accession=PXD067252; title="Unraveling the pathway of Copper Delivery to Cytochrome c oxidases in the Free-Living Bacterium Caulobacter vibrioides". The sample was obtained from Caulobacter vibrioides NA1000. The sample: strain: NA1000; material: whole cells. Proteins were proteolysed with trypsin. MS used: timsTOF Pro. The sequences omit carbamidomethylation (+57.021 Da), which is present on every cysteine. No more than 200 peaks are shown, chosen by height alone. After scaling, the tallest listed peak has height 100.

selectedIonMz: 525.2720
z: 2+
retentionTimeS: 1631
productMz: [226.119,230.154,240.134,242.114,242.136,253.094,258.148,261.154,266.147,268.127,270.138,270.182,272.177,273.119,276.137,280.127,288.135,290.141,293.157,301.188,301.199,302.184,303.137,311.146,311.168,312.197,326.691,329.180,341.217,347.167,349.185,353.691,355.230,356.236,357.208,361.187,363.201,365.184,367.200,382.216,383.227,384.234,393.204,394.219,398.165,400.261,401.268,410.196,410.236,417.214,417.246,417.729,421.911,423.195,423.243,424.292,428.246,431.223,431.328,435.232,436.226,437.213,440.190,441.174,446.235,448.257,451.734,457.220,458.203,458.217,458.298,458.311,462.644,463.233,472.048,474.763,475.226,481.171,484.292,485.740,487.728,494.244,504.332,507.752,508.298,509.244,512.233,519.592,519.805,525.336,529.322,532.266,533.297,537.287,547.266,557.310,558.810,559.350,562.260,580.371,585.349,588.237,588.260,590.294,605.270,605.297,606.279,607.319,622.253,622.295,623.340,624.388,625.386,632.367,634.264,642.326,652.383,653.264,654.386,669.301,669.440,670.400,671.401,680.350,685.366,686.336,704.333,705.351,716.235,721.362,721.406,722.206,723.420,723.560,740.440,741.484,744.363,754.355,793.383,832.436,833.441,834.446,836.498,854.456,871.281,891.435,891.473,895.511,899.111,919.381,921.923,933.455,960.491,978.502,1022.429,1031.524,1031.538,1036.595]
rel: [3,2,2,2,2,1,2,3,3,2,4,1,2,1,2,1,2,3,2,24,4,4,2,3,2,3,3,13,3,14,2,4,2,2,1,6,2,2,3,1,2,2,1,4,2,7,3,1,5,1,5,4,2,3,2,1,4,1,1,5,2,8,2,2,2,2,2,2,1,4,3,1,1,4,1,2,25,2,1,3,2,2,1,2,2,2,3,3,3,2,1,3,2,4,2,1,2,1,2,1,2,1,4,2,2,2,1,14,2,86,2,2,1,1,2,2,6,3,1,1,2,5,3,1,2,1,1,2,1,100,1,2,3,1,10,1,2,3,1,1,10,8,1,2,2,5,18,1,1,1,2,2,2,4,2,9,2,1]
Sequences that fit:
1. ASGLVFQGDR, probability 0.99
Error: -0.7 ppm | Share of listed intensity explained: 50% | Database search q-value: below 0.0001 | Residues whose order the peaks leave open: D9-R10
Peak annotations: {"270.182": "internal-GLV", "273.119": "y2-17", "290.141": "y2", "301.188": "a4", "303.137": "y5-17^2", "311.168": "b4-18", "329.180": "b4", "347.167": "y3", "361.187": "y6^2", "410.236": "b5-18", "417.246": "internal-GLVF", "417.729": "y7^2", "428.246": "b5", "446.235": "y8^2", "457.220": "y4-18", "458.203": "y4-17", "475.226": "y4", "557.310": "b6-18", "605.270": "y5-17", "622.295": "y5", "685.366": "b7-18", "704.333": "y6-17", "721.362": "y6", "891.473": "y8", "960.491": "y9-18", "978.502": "y9"}